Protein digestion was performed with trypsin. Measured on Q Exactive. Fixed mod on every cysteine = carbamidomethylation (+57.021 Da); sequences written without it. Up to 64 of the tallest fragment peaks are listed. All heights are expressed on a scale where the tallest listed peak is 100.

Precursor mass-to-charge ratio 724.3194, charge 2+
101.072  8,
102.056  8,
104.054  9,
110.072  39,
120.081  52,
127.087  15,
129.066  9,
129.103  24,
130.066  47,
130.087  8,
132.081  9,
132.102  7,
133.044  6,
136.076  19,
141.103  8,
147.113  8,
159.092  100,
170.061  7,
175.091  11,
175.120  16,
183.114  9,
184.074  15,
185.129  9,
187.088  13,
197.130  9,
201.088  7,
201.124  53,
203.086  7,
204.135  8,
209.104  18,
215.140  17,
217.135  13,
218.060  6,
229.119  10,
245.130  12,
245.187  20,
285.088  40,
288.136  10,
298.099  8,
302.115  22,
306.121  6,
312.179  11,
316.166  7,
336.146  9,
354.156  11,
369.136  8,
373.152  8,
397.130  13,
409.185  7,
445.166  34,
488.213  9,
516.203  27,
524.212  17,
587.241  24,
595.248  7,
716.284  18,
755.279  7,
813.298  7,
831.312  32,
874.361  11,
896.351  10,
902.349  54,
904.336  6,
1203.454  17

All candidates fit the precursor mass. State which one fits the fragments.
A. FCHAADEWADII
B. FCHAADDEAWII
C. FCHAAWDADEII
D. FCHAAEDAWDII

The answer is D. Series b and y, matched ions: 7 for A, 6 for B, 6 for C and 9 for D.

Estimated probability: 99%
Fragment annotation: {"132.102": "y1", "245.187": "y2", "445.166": "b3", "516.203": "b4", "587.241": "b5", "716.284": "b6", "831.312": "b7", "902.349": "b8", "1203.454": "b10", "813.298": "b7-H2O", "369.136": "internal CHA", "373.152": "internal DAW", "409.185": "internal HAAE", "102.056": "immonium E", "110.072": "immonium H", "120.081": "immonium F", "133.044": "immonium C(cam)", "159.092": "immonium W"}